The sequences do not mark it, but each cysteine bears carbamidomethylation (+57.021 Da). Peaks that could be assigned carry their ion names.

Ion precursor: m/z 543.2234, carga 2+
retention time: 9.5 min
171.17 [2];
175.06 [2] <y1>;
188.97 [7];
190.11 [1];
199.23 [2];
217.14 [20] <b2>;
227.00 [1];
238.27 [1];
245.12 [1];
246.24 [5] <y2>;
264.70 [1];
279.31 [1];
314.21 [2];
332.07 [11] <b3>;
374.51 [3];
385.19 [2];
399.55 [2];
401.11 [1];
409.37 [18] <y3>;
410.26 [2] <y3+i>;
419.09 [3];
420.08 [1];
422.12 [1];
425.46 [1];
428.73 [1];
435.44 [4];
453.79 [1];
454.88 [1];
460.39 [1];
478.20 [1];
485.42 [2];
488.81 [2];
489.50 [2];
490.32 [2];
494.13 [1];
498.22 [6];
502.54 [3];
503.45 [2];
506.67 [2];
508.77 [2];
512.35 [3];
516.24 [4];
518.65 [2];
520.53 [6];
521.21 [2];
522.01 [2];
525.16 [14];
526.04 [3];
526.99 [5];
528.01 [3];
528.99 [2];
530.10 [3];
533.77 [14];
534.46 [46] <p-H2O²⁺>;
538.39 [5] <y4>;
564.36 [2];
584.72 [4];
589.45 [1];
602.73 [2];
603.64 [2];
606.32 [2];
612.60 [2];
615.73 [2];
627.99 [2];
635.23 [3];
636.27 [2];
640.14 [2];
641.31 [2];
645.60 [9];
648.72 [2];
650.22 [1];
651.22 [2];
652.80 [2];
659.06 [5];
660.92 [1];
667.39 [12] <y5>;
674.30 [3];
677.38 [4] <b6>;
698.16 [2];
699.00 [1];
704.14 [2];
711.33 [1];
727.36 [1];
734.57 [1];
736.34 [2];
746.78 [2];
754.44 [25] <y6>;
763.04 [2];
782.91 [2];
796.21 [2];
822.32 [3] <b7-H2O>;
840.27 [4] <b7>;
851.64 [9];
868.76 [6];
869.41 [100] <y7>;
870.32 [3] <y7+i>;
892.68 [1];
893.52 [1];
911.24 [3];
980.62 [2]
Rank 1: SEDSEEYAR
Estimated confidence: 99%
Modified residues: none | Formula: C43H64N12O21 | Monoisotopic mass: 1084.4309 Da | Error: +1.2 ppm | Matched intensity: 53% | Bond coverage: 7 of 8 | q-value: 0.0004 | Protein match: Pyruvate kinase (pyk, A0A5D0WHD3) | Location: 333-341 | Protein's organism: Acetobacterium wieringae

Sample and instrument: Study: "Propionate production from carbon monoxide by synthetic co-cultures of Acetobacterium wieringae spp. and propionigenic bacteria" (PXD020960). The study covers Acetobacterium wieringae and Anaerotignum neopropionicum DSM 3847. Conditions of this sample: strain: Acetobacterium wieringae strain JM + Anaerotignum neopropionicum DSM 3847; material: cell pellet; treatment: carbon monoxide with 20 mM acetate; medium: basal medium with 1 mM formate, 0.1 g/L yeast extract, 20 mM acetate, CO/N2/CO2 (50:30:20) headspace; time: day 4; extract: SDS lysate, in-gel trypsin digest; fraction: gel slice 2. Digestion enzyme: trypsin. The peptide ions were fragmented by CID; the mass spectrometer was LTQ Orbitrap. Low-resolution MS/MS; allow 0.5 m/z on fragment masses.